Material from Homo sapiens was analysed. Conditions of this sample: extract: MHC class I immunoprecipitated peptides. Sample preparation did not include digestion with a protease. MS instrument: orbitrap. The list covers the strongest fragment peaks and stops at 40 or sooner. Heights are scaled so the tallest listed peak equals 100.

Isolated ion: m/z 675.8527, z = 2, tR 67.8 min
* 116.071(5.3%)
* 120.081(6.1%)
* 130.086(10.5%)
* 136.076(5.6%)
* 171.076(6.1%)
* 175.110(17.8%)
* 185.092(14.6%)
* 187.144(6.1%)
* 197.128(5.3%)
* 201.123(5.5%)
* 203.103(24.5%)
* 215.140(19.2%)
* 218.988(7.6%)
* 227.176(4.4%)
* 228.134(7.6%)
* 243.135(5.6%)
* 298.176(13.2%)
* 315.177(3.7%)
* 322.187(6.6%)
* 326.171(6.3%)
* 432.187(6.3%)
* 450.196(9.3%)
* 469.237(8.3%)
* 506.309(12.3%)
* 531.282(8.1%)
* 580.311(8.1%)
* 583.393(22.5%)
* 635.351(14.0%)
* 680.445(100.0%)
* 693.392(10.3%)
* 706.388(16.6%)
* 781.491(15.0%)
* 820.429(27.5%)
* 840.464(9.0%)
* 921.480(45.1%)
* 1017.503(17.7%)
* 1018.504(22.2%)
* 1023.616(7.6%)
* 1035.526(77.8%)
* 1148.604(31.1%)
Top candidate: TTINTNAEALFR (high)
Elemental formula: C58H95N17O20
Calculated mass: 1349.6939 Da
Error: -2.3 ppm
Explained intensity: 60%
Backbone bonds with an ion: 8 of 11
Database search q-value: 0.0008
Protein: Enhancer of filamentation 1 (NEDD9, Q14511)
Position in protein: 547-558
Taxon: Homo sapiens
Marked peaks:
* 116.071(5.3%) [n/a]
* 120.081(6.1%) [immonium F]
* 130.086(10.5%) [n/a]
* 136.076(5.6%) [n/a]
* 171.076(6.1%) [n/a]
* 175.110(17.8%) [a2]
* 185.092(14.6%) [b2-H2O]
* 187.144(6.1%) [int(TI-CO)]
* 197.128(5.3%) [int(TI-H2O)]
* 201.123(5.5%) [n/a]
* 203.103(24.5%) [b2]
* 215.140(19.2%) [int(TI)]
* 218.988(7.6%) [n/a]
* 227.176(4.4%) [n/a]
* 228.134(7.6%) [int(IN)]
* 243.135(5.6%) [n/a]
* 298.176(13.2%) [b3-H2O]
* 315.177(3.7%) [n/a]
* 322.187(6.6%) [y2]
* 326.171(6.3%) [n/a]
* 432.187(6.3%) [n/a]
* 450.196(9.3%) [n/a]
* 469.237(8.3%) [n/a]
* 506.309(12.3%) [y4]
* 531.282(8.1%) [b5]
* 580.311(8.1%) [n/a]
* 583.393(22.5%) [n/a]
* 635.351(14.0%) [y5]
* 680.445(100.0%) [n/a]
* 693.392(10.3%) [n/a]
* 706.388(16.6%) [y6]
* 781.491(15.0%) [n/a]
* 820.429(27.5%) [y7]
* 840.464(9.0%) [n/a]
* 921.480(45.1%) [y8]
* 1017.503(17.7%) [y9-H2O]
* 1018.504(22.2%) [y9-NH3]
* 1023.616(7.6%) [n/a]
* 1035.526(77.8%) [y9]
* 1148.604(31.1%) [y10]